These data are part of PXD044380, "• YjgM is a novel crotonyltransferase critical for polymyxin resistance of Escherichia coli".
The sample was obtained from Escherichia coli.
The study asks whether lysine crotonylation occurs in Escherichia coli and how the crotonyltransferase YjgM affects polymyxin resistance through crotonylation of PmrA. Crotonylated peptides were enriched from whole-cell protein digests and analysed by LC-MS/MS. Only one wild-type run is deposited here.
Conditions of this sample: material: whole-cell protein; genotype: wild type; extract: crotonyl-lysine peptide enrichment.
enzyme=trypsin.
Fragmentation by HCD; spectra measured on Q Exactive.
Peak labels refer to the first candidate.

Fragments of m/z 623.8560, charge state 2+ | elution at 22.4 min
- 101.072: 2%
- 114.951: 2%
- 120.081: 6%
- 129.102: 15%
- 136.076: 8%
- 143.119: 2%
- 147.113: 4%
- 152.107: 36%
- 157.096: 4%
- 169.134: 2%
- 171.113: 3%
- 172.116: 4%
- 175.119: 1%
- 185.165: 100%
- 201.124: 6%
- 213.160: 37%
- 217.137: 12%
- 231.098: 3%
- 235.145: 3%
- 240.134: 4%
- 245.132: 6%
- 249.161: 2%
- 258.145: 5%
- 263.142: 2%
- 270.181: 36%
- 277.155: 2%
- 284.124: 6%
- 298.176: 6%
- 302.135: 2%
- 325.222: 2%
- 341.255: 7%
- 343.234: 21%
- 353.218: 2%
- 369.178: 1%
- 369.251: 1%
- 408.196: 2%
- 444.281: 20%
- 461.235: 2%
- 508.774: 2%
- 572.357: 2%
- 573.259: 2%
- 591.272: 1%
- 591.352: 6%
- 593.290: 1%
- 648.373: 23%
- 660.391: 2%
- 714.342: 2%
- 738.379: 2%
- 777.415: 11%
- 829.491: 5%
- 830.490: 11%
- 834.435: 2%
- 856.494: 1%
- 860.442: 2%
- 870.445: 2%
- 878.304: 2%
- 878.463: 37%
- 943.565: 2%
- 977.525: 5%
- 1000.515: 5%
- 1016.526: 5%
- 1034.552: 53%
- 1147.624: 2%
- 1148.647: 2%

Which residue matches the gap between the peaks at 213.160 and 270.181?
Delta = 57.021; match: glycine (G) (residue mass 57.021).

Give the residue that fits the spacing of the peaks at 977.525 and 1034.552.
The two peaks differ by 57.027; this matches glycine (G), residue mass 57.021.

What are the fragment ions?
147.113 y1
343.234 y2
444.281 y3
591.352 y4
648.373 y5
777.415 y6
878.463 y7
977.525 y8
1034.552 y9
1147.624 y10
213.160 b2
270.181 b3
369.251 b4
129.102 y1-H2O
325.222 y2-H2O
860.442 y7-H2O
508.774 y9-H2O 2+
185.165 a2
341.255 a4
143.119 int. IG-CO
157.096 int. GV
171.113 int. IG
201.124 int. VT
231.098 int. TE
240.134 int. GVT-H2O
258.145 int. GVT
298.176 int. TK(cr)
120.081 imm. F

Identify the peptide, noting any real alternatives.
VIGVTEGFTK(cr)K
Chance of being right: 90%

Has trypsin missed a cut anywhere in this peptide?
Missed cleavages: none.

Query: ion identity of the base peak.
Ion a2 is the peak at m/z 185.165: the first 2 residues (VI), charge 1+, minus CO.

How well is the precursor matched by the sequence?
The mass error is +0.4 ppm, as the calculated m/z is 623.8557.

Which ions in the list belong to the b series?
b2, b3 and b4.